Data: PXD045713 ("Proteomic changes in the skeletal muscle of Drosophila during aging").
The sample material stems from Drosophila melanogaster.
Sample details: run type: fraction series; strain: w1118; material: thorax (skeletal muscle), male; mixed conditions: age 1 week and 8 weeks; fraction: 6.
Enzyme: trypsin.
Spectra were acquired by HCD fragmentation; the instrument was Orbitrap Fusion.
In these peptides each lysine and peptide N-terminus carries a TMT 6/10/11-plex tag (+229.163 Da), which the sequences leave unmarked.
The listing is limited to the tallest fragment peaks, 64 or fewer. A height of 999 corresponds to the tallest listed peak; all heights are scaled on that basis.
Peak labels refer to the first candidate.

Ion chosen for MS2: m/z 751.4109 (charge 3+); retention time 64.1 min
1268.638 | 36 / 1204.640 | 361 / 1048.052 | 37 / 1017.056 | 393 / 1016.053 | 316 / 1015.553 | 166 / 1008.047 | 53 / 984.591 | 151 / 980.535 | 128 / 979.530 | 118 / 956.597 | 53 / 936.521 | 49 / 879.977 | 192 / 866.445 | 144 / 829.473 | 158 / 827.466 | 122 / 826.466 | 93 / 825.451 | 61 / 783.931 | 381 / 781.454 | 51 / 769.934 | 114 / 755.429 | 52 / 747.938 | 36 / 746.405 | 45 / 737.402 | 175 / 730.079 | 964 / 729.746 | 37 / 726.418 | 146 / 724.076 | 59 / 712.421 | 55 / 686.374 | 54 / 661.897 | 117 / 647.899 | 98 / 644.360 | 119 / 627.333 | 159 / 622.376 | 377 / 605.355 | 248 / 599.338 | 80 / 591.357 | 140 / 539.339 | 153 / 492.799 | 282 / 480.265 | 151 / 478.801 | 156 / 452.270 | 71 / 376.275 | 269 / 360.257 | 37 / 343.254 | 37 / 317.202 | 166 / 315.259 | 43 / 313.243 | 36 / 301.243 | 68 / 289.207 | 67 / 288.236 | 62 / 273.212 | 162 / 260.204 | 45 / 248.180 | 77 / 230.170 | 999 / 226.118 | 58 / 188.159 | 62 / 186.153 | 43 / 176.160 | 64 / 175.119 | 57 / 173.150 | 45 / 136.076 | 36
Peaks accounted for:
376.275 → y1 +K
539.339 → y2 +Y
686.374 → y3 +M[+15.9949]
1268.638 → y8
317.202 → b1 +S
480.265 → b2 +Y
627.333 → b3 +F
984.591 → b4 +K
492.799 → b4²⁺
605.355 → b6²⁺ +PQ
661.897 → b7²⁺ +L
726.418 → b8²⁺ +E
783.931 → b9²⁺ +D
622.376 → y3-CH4SO
737.402 → y4-CH4SO
866.445 → y5-CH4SO
979.530 → y6-CH4SO
1204.640 → y8-CH4SO
289.207 → a1
452.270 → a2
599.338 → a3
956.597 → a4
730.079 → parent-CH4SO³⁺
136.076 → Imm-Y
230.170 → whole tag
980.535 → y6-CH4SO isotope
Match: SYFKPQLEDM[+15.9949]YK (99%)
PTMs: oxidation on M10
Formula: C96[13C]12H165N18[15N]3O28S
Calculated monoisotopic mass: 2251.2167 Da
Explained intensity: 63%
Bonds covered: 10 of 11
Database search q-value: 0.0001
Neutral mass: 2251.211 Da
Order not shown by the fragments: P5-Q6